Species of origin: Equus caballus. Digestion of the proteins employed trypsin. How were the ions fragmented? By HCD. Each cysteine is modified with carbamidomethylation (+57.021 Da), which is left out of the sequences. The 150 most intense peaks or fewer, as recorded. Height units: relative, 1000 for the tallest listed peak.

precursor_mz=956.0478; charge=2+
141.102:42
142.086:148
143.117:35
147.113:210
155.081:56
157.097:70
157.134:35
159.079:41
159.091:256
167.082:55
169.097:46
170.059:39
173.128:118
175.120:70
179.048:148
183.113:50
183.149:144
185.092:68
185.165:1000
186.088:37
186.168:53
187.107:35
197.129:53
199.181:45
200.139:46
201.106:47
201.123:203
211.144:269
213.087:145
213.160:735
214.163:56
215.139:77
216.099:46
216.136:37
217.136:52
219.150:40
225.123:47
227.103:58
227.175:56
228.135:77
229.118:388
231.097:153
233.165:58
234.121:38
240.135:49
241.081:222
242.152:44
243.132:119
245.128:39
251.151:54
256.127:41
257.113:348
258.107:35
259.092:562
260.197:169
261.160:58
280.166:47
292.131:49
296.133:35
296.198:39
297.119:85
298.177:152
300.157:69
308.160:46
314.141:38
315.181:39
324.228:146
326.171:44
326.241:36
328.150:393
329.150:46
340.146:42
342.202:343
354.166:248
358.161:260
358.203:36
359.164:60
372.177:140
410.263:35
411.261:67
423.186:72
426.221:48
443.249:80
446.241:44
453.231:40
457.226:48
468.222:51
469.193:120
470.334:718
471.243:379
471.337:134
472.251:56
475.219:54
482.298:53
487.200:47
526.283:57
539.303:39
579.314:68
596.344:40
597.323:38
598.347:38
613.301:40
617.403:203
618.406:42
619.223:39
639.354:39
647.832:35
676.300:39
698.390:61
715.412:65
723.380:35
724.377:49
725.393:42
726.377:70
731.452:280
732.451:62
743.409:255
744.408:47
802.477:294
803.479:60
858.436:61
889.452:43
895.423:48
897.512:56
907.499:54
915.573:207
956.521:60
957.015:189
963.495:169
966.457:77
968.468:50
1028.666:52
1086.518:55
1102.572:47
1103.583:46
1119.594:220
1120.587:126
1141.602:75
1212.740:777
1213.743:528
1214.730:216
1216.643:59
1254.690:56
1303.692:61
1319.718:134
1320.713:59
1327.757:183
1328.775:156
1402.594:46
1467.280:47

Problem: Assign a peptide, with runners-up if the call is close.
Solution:
- LVEELDPSLLANFPLLK (prob. 0.99)

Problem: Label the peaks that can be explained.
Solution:
147.113: y1+
260.197: y2+
470.334: y4+
617.403: y5+
731.452: y6+
802.477: y7+
915.573: y8+
1028.666: y9+
1212.740: y11+
1327.757: y12+
213.160: b2+
342.202: b3+
471.243: b4+
598.347: y11-NH3++
453.231: b4-H2O+
185.165: a2+
443.249: a4+
280.166: internal PSL-H2O
298.177: internal PSL
324.228: internal PLL
326.171: internal LDP
354.166: internal EEL-H2O
358.161: internal VEE
372.177: internal EEL
411.261: internal PSLL
446.241: internal LANF
482.298: internal PSLLA
596.344: internal PSLLAN
186.168: a2+ isotope
214.163: b2+ isotope
359.164: internal VEE isotope
471.337: y4+ isotope
472.251: b4+ isotope
618.406: y5+ isotope
732.451: y6+ isotope
803.479: y7+ isotope
1213.743: y11+ isotope